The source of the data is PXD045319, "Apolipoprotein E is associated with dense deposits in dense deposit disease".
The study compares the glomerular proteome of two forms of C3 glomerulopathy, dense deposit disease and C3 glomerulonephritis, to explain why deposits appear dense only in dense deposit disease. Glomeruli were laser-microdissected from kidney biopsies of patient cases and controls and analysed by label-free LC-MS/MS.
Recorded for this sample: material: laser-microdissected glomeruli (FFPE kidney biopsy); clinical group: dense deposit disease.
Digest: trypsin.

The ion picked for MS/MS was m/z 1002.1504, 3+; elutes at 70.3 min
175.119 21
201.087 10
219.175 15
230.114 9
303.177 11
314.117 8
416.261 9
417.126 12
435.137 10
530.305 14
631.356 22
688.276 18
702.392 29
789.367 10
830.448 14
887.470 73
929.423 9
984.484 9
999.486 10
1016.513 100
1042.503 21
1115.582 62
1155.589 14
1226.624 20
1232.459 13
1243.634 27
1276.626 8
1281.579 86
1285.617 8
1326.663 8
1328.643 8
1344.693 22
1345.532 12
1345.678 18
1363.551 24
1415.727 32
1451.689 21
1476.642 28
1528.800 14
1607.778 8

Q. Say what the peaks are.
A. y(1) 175.119, y(2) 303.177, y(3) 416.261, y(4) 530.305, y(5) 631.356, y(6) 702.392, y(7) 830.448, y(8) 887.470, y(9) 1016.513, y(10) 1115.582, y(11) 1243.634, y(12) 1344.693, y(13) 1415.727, y(14) 1528.800, b(2) 201.087, b(4) 435.137, b(7) 688.276, b(14) 1363.551, b(15) 1476.642, y(9)-NH3 999.486, y(11)-NH3 1226.624, y(26)-NH3^2+ 1328.643, b(3)-H2O 314.117, b(4)-H2O 417.126, b(13)-H2O 1232.459, b(14)-H2O 1345.532, int. TQ 230.114

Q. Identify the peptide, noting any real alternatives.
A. EAMCPGVSGEDSSLLLATQVEGQATNLQR [very strong, 99%]